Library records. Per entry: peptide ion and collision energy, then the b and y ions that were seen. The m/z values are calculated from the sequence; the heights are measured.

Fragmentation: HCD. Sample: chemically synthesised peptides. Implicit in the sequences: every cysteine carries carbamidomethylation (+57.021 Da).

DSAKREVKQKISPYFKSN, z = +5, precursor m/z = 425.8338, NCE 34
[
#1 133.061|59.81 (y1+)
#2 203.066|24.50 (b2+)
#3 220.093|14.76 (y2+)
#4 248.132|4.53 (y4++)
#5 344.175|2.94 (b6++)
#6 348.188|54.00 (y3+)
#7 348.193|54.00 (b9+++)
#8 361.866|2.12 (y9+++)
#9 393.709|3.18 (b7++)
#10 428.586|5.30 (b11+++)
#11 457.597|83.01 (b12+++)
#12 457.756|6.83 (b8++)
#13 480.273|13.84 (y12+++)
#14 489.947|22.23 (b13+++)
#15 495.256|100.00 (y4+)
#16 521.786|8.96 (b9++)
#17 523.287|7.92 (y13+++)
#18 544.302|7.51 (b14+++)
#19 558.299|3.30 (b5+)
#20 585.833|8.67 (b10++)
#21 642.375|5.36 (b11++)
#22 658.320|7.73 (y5+)
#23 685.891|8.22 (b12++)
#24 786.410|3.12 (b7+)
#25 914.505|2.78 (b8+)
]

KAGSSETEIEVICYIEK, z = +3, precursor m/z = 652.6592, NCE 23
[
#1 147.113|12.13 (y1+)
#2 276.155|12.84 (y2+)
#3 356.670|3.01 (y5++)
#4 389.239|7.24 (y3+)
#5 395.682|8.70 (b8++)
#6 413.212|23.63 (y6++)
#7 452.225|12.51 (b9++)
#8 462.747|16.63 (y7++)
#9 516.746|35.47 (b10++)
#10 527.268|4.96 (y8++)
#11 552.303|21.79 (y4+)
#12 560.267|8.30 (b6+)
#13 566.280|21.30 (b11++)
#14 583.810|6.49 (y9++)
#15 622.822|7.44 (b12++)
#16 661.315|9.94 (b7+)
#17 702.837|3.52 (b13++)
#18 712.333|84.91 (y5+)
#19 763.376|2.40 (y12++)
#20 784.369|6.17 (b14++)
#21 790.358|94.38 (b8+)
#22 825.417|100.00 (y6+)
#23 903.442|37.23 (b9+)
#24 905.432|5.90 (b16++)
#25 924.486|65.53 (y7+)
#26 1032.484|61.13 (b10+)
#27 1053.529|54.30 (y8+)
#28 1131.553|29.03 (b11+)
#29 1166.613|8.02 (y9+)
#30 1244.637|4.35 (b12+)
]

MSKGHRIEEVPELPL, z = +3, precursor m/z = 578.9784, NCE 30
[
#1 132.102|3.20 (y1+)
#2 219.080|0.51 (b2+)
#3 229.155|100.00 (y2+)
#4 342.239|2.49 (y3+)
#5 347.175|0.45 (b3+)
#6 470.245|0.92 (b8++)
#7 534.766|4.68 (b9++)
#8 568.334|0.50 (y5+)
#9 584.301|20.58 (b10++)
#10 632.827|6.38 (b11++)
#11 697.348|44.29 (b12++)
#12 697.356|44.29 (b6+)
#13 753.890|31.35 (b13++)
#14 802.444|0.78 (y14++)
#15 810.440|0.79 (b7+)
#16 939.483|1.09 (b8+)
#17 1068.526|2.76 (b9+)
#18 1167.594|12.55 (b10+)
#19 1393.689|2.67 (b12+)
]

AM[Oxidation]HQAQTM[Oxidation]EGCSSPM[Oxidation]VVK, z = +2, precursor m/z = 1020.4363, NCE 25
[
#1 356.139|11.71 (b3+)
#2 484.197|31.27 (b4+)
#3 555.234|26.29 (b5+)
#4 589.338|32.93 (y5+)
#5 683.293|23.55 (b6+)
#6 897.849|22.92 (b16++)
#7 911.400|100.00 (y16++)
#8 947.384|11.16 (b17++)
#9 1357.580|21.94 (y12+)
#10 1451.535|17.88 (b13+)
#11 1485.638|21.23 (y13+)
#12 1556.675|34.45 (y14+)
#13 1684.734|9.51 (y15+)
]

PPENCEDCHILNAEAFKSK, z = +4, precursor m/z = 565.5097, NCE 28
[
#1 147.113|12.11 (y1+)
#2 234.145|8.73 (y2+)
#3 255.158|7.91 (y4++)
#4 290.676|27.29 (y5++)
#5 355.198|7.12 (y6++)
#6 362.240|11.75 (y3+)
#7 390.716|12.59 (y7++)
#8 419.903|4.91 (y11+++)
#9 438.198|4.31 (b4+)
#10 447.738|4.13 (y8++)
#11 473.247|42.68 (y12+++)
#12 504.280|12.17 (y9++)
#13 509.308|35.72 (y4+)
#14 560.822|8.29 (y10++)
#15 570.198|27.61 (b9++)
#16 580.345|100.00 (y5+)
#17 607.947|5.37 (y15+++)
#18 626.740|31.49 (b10++)
#19 709.366|25.10 (y12++)
#20 709.388|25.10 (y6+)
#21 721.326|27.08 (y18+++)
#22 740.303|76.07 (b12++)
#23 775.822|74.76 (b13++)
#24 780.425|7.89 (y7+)
#25 840.343|28.91 (b14++)
#26 842.299|23.94 (b7+)
#27 875.862|7.90 (b15++)
#28 894.468|4.74 (y8+)
]

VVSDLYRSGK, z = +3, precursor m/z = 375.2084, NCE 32
[
#1 147.113|68.26 (y1+)
#2 199.144|19.89 (b2+)
#3 291.166|12.85 (y3+)
#4 362.211|28.56 (y6++)
#5 419.725|15.31 (y7++)
#6 447.267|30.10 (y4+)
#7 463.241|53.66 (y8++)
#8 610.331|100.00 (y5+)
#9 723.415|74.85 (y6+)
#10 838.442|48.75 (y7+)
#11 925.474|49.37 (y8+)
]

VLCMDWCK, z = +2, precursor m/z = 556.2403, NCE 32
[
#1 147.113|7.30 (y1+)
#2 213.160|32.32 (b2+)
#3 307.143|36.28 (y2+)
#4 373.190|9.19 (b3+)
#5 450.164|16.48 (y6++)
#6 493.223|31.69 (y3+)
#7 504.231|0.70 (b4+)
#8 506.706|4.49 (y7++)
#9 608.250|29.49 (y4+)
#10 619.258|0.76 (b5+)
#11 739.290|38.94 (y5+)
#12 899.321|100.00 (y6+)
#13 1012.405|20.29 (y7+)
]

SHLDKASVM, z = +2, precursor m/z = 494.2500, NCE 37
[
#1 150.058|30.30 (y1+)
#2 225.098|100.00 (b2+)
#3 249.127|8.48 (y2+)
#4 326.674|3.25 (b6++)
#5 338.182|18.93 (b3+)
#6 370.190|3.85 (b7++)
#7 450.734|3.77 (y8++)
#8 453.209|11.96 (b4+)
#9 535.291|4.32 (y5+)
#10 581.304|9.47 (b5+)
#11 650.318|5.39 (y6+)
#12 652.341|11.87 (b6+)
#13 739.373|6.46 (b7+)
#14 763.402|9.48 (y7+)
]

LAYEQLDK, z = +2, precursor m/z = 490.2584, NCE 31
[
#1 147.113|4.87 (y1+)
#2 185.128|29.88 (b2+)
#3 262.140|10.31 (y2+)
#4 348.192|1.83 (b3+)
#5 375.224|15.03 (y3+)
#6 398.198|6.73 (y6++)
#7 477.234|0.58 (b4+)
#8 503.282|17.24 (y4+)
#9 605.293|2.97 (b5+)
#10 632.325|26.54 (y5+)
#11 795.388|100.00 (y6+)
#12 866.425|62.50 (y7+)
]

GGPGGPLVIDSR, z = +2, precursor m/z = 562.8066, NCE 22
[
#1 115.050|0.24 (b2+)
#2 175.119|0.69 (y1+)
#3 212.103|2.93 (b3+)
#4 262.151|16.27 (y2+)
#5 269.124|10.08 (b4+)
#6 326.146|30.49 (b5+)
#7 377.178|6.83 (y3+)
#8 400.237|4.41 (y7++)
#9 423.199|1.20 (b6+)
#10 428.748|1.21 (y8++)
#11 457.259|0.08 (y9++)
#12 490.262|17.61 (y4+)
#13 505.785|100.00 (y10++)
#14 534.296|5.25 (y11++)
#15 536.283|4.65 (b7+)
#16 589.330|6.13 (y5+)
#17 635.351|11.16 (b8+)
#18 702.414|1.35 (y6+)
#19 748.435|3.30 (b9+)
#20 799.467|28.32 (y7+)
#21 856.489|10.55 (y8+)
#22 863.462|6.40 (b10+)
#23 913.510|5.62 (y9+)
#24 950.494|0.24 (b11+)
#25 1010.563|0.42 (y10+)
]

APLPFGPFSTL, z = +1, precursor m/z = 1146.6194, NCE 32
[
#1 169.097|17.21 (b2+)
#2 282.181|14.81 (b3+)
#3 379.234|9.16 (b4+)
#4 526.302|7.28 (b5+)
#5 564.303|41.19 (y5+)
#6 583.324|15.30 (b6+)
#7 621.324|34.81 (y6+)
#8 827.445|7.18 (b8+)
#9 865.445|100.00 (y8+)
#10 978.529|9.52 (y9+)
#11 1075.582|9.31 (y10+)
]